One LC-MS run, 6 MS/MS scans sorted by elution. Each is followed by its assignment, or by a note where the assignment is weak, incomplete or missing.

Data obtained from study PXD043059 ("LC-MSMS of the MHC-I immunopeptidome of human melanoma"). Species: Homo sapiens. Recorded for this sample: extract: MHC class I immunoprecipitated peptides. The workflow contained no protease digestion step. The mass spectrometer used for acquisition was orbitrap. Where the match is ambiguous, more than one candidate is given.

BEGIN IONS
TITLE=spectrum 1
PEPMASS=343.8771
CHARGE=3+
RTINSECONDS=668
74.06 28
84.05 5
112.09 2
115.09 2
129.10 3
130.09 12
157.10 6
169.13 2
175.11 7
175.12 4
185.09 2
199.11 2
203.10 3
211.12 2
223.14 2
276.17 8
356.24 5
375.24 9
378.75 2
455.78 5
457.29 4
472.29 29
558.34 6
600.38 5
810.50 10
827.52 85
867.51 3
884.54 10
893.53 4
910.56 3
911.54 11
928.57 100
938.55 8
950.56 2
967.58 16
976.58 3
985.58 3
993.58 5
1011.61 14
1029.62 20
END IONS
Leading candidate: TTARKPVTR
Estimated confidence: 0.99
Calculated mass: 1028.6091 Da
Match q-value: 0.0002
Residues the ladder does not order: none
Peak annotations: 74.06 a1; 112.09 Imm-R-NH3; 175.11 a2; 175.12 y1; 185.09 b2-H2O; 203.10 b2; 276.17 y2; 356.24 int(ARK); 375.24 y3; 378.75 y6 2+; 455.78 y8-H2O 2+; 457.29 int(TARK); 472.29 y4; 558.34 b5; 600.38 y5; 810.50 y7-NH3; 827.52 y7; 910.56 y8-H2O; 911.54 y8-NH3; 928.57 y8; 1029.62 precursor

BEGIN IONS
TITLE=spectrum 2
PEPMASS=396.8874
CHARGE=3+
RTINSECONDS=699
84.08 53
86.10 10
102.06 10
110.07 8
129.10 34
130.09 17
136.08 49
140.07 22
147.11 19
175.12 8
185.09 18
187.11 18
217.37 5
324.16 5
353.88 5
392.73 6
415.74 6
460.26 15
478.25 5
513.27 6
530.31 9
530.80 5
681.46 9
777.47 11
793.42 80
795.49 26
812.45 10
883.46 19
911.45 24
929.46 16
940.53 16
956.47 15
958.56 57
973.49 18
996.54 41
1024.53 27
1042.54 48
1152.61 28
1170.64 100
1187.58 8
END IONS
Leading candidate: (+42.01)-STKKSPEELK
Estimated confidence: 0.65
Peak annotations: 84.08 Imm-K-NH3; 86.10 Imm-L/I; 102.06 a1; 129.10 y1-H2O; 130.09 y1-NH3; 147.11 y1; 353.88 y9 3+; 415.74 y7 2+; 513.27 b9-NH3 2+; 530.31 y9 2+; 812.45 y7-H2O; 911.45 b8-H2O; 929.46 b8; 958.56 y8; 1024.53 b9-H2O; 1042.54 b9

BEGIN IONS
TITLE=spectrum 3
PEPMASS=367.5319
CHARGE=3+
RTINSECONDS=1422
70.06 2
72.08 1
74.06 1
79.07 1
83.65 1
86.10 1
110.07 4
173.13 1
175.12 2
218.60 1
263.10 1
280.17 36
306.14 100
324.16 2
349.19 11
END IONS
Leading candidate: no reliable match

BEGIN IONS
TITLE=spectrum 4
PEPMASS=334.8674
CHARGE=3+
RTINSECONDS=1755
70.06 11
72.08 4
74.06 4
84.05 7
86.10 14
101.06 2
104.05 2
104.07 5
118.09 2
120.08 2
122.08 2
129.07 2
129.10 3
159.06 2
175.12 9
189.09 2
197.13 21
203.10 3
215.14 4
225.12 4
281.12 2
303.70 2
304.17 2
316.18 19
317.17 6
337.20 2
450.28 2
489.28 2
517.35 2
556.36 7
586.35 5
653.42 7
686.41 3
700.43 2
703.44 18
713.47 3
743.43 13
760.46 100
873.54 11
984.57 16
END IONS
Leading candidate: ELGPRFKR
Estimated confidence: 0.98
Calculated mass: 1001.5770 Da
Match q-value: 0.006
Residues the ladder does not order: F6-K7
Peak annotations: 70.06 Imm-P; 84.05 Imm-E-H2O; 86.10 Imm-L/I; 120.08 Imm-F; 175.12 y1; 215.14 a2; 225.12 b2-H2O; 303.70 y4 2+; 304.17 int(RF); 450.28 y3; 686.41 y5-NH3; 703.44 y5; 743.43 y6-NH3; 760.46 y6; 873.54 y7

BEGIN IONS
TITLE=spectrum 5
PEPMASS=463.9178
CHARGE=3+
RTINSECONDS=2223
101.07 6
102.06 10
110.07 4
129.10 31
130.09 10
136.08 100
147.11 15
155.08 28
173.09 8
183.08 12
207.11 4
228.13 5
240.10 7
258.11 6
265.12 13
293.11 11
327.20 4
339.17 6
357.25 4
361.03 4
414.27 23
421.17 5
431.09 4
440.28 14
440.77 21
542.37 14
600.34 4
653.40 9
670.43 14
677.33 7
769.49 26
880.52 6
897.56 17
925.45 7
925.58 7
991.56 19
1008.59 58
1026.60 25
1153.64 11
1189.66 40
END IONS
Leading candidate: EAYEQVQKGPLK
Estimated confidence: 0.99
Calculated mass: 1388.7300 Da
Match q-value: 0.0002
Residues the ladder does not order: E1-A2, P10-L11
Peak annotations: 101.07 Imm-Q; 102.06 a1; 129.10 y1-H2O; 130.09 y1-NH3; 136.08 Imm-Y; 147.11 y1; 155.08 int(GP); 173.09 a2; 183.08 b2-H2O; 228.13 int(QV); 240.10 int(EQ-H2O); 258.11 int(EQ); 265.12 int(YE-CO); 293.11 int(YE); 327.20 y6-NH3 2+; 357.25 y3; 414.27 y4; 421.17 int(YEQ); 440.77 y8-NH3 2+; 542.37 y5; 653.40 y6-NH3; 670.43 y6; 769.49 y7; 880.52 y8-NH3; 897.56 y8; 1008.59 y9-H2O; 1026.60 y9; 1189.66 y10

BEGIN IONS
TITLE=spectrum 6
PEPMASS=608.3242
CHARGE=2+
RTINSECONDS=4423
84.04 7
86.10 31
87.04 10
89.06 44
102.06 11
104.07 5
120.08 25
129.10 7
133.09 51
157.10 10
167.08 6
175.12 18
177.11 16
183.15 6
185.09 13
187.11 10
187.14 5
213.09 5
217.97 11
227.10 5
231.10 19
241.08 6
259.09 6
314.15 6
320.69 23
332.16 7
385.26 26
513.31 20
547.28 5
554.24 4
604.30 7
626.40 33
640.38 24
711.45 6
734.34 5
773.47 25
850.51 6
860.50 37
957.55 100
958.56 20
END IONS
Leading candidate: EEPSFLQPLR
Estimated confidence: 0.98
Calculated mass: 1214.6295 Da
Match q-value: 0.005
Residues the ladder does not order: P8-L9
Peak annotations: 84.04 Imm-E-H2O; 86.10 Imm-L/I; 102.06 a1; 120.08 Imm-F; 157.10 int(PS-CO); 167.08 int(PS-H2O); 175.12 y1; 185.09 int(PS); 227.10 int(EP); 231.10 a2; 241.08 b2-H2O; 259.09 b2; 314.15 int(PSF-H2O); 332.16 int(PSF); 385.26 y3; 513.31 y4; 626.40 y5; 773.47 y6; 860.50 y7; 957.55 y8